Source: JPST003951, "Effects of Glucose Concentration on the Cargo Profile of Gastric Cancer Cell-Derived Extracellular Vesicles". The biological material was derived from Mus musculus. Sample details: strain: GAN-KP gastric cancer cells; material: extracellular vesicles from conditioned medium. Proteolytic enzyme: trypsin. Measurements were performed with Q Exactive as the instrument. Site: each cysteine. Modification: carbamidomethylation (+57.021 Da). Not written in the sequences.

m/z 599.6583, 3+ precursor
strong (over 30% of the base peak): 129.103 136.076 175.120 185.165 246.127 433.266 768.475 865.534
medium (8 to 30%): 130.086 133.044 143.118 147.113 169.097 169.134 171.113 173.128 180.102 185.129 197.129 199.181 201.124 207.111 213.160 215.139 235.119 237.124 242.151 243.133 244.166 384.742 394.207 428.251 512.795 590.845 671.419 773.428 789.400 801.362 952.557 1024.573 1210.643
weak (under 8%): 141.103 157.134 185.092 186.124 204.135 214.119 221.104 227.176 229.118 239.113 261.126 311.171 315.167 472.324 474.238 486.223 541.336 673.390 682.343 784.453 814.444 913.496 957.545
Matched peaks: 136.076 (Y immonium), 175.120 (y1), 215.139 (a2), 243.133 (b2), 311.171 (internal GGPV), 384.742 (y7++), 394.207 (internal PPAQ), 433.266 (y8++), 472.324 (y4), 486.223 (b5), 671.419 (y6), 682.343 (b7), 768.475 (y7), 865.534 (y8), 952.557 (y9)
Top hit: LEEGGPVYSPPAQVVVR
Conf.: 99%
Bond coverage: 9 of 16; Protein match: Mitochondrial proton/calcium exchanger protein (Letm1, Q9Z2I0); Protein positions: 133-149; Species: Mus musculus; Precursor neutral mass: 1795.953 Da